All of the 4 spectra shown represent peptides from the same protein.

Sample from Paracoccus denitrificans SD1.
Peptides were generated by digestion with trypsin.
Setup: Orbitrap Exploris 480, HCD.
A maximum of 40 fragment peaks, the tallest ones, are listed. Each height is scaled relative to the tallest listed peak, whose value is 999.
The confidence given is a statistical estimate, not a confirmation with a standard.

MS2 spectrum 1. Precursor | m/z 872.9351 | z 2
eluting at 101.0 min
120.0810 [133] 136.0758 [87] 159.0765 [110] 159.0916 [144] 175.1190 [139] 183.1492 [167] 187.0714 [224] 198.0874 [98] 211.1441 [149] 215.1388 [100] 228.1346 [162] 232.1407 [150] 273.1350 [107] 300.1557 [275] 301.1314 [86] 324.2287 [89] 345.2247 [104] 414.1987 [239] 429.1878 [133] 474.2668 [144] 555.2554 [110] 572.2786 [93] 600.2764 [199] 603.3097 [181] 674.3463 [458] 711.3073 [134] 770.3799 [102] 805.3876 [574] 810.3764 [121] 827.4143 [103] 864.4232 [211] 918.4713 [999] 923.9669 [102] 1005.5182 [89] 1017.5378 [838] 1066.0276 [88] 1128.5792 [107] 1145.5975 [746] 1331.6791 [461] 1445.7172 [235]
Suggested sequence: DALNWQVLMAEELGR, 99%
Ion assignments: 918.47 [y8]; 1017.54 [y9]; 1145.60 [y10]; 805.39 [y7]; 1331.68 [y11]; 674.35 [y6]; 300.16 [b3]; 414.20 [b4]; 1445.72 [y12]; 187.07 [b2]; 864.42 [p-17^2]; 600.28 [b5]; 603.31 [y5]; 228.13 [internal LN]; 232.14 [y2]; 474.27 [y4]; 159.09 [Imm-W]; 175.12 [y1]; 711.31 [b6-17]; 429.19 [internal NWQ]; 810.38 [b7-17]; 159.08 [a2]; 1128.58 [y10-17]; 273.14 [internal NW-28]; 345.22 [y3]; 572.28 [a5]; 301.13 [internal NW]

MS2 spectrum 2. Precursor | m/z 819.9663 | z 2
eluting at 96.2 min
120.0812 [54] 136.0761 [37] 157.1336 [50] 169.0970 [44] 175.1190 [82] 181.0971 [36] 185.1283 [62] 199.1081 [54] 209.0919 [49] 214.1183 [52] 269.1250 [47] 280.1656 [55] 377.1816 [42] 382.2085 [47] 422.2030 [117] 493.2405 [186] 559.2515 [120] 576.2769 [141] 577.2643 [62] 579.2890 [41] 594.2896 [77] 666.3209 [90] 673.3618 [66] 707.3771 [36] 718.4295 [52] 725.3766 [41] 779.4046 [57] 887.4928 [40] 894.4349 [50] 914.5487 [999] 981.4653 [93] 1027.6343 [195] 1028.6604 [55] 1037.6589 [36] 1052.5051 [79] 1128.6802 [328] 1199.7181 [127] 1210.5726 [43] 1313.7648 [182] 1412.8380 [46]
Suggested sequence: EPVNATLPVSLVMLR, 99%
Ion assignments: 914.55 [y8]; 1128.68 [y10]; 1027.63 [y9]; 493.24 [b5-18]; 1313.76 [y12]; 1199.72 [y11]; 422.20 [b4-18]; 175.12 [y1]; 594.29 [b6-18]; 199.11 [a2]; 718.43 [y6]; 214.12 [internal VN]; 209.09 [b2-18]; 382.21 [internal PVNA]; 1412.84 [y13]; 725.38 [b7]; 707.38 [b7-18]

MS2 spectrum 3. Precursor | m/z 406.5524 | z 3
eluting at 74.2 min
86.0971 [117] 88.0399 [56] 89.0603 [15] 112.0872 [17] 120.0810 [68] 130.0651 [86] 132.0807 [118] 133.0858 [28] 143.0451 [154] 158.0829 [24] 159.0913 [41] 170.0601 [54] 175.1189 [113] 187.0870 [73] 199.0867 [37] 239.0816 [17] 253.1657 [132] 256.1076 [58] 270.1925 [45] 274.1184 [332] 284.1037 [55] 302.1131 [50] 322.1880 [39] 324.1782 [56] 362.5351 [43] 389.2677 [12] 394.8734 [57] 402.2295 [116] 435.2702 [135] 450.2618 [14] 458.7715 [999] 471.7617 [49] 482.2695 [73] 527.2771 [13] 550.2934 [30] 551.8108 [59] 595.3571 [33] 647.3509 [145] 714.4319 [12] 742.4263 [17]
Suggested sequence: DWLRPDLFR, 99%
Ion assignments: 458.77 [y7^2]; 274.12 [a2]; 647.35 [y5]; 435.27 [y3]; 86.10 [Imm-L/I]; 402.23 [y6^2]; 175.12 [y1]; 482.27 [internal LRPD]; 120.08 [Imm-F]; 551.81 [y8^2]; 324.18 [y5^2]; 88.04 [a1]; 284.10 [b2-18]; 302.11 [b2]; 270.19 [internal LR]; 159.09 [Imm-W]; 322.19 [y2]; 550.29 [y4]; 112.09 [Imm-R-17]; 450.26 [y7-17^2]

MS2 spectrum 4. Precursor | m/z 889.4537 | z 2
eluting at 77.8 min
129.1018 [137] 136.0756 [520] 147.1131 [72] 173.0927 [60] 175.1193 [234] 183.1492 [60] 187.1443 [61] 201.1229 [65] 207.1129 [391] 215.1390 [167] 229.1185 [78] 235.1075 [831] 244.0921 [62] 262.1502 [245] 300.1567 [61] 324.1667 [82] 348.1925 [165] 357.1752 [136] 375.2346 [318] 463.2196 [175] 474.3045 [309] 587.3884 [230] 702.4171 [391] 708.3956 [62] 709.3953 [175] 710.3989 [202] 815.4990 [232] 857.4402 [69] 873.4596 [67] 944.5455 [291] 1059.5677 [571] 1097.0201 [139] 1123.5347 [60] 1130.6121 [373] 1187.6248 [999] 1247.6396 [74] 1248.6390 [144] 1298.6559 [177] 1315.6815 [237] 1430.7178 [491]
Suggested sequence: YALDQGADEIDIVISR, 99%
Ion assignments: 1187.62 [y11]; 235.11 [b2]; 1059.57 [y9]; 136.08 [Imm-Y]; 1430.72 [y13]; 207.11 [a2]; 702.42 [y6]; 1130.61 [y10]; 375.23 [y3]; 474.30 [y4]; 944.55 [y8]; 262.15 [y2]; 1315.68 [y12]; 175.12 [y1]; 815.50 [y7]; 587.39 [y5]; 1298.66 [y12-17]; 463.22 [b4]; 348.19 [b3]; 357.18 [internal LDQ]; 229.12 [internal LD]; 201.12 [internal IS]; 244.09 [internal DQ]; 300.16 [internal ALD]

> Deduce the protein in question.
Deoxyribose-phosphate aldolase (Pden_3897, A1B8W9).

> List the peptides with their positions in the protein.
YALDQGADEIDIVISR (141-156), EPVNATLPVSLVMLR (220-234), DALNWQVLMAEELGR (260-274), DWLRPDLFR (275-283).

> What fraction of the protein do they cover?
55 of 314 residues (18%).